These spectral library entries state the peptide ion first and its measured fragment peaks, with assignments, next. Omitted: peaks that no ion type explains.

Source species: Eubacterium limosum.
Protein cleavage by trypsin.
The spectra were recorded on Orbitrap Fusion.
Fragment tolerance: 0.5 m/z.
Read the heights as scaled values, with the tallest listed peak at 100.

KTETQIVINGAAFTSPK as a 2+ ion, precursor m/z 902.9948
331.47 18 y3 or a3
460.30 17 b4
570.32 19 b5-H2O
650.38 11 y6
683.28 9 b6-H2O
701.45 35 b6
778.63 17 y8
779.44 8 y8 iso1
783.63 13 b7-NH3
800.35 25 b7
892.53 52 y9
913.61 25 b8
987.51 9 y10-H2O
1005.53 54 y10
1006.55 33 y10 iso1
1104.72 100 y11
1105.62 43 y11 iso1
1208.61 9 b12-H2O
1217.86 43 y12
1345.99 24 y13
1373.90 11 b13
1447.05 17 y14
1474.95 12 b14
Estimated confidence: 0.99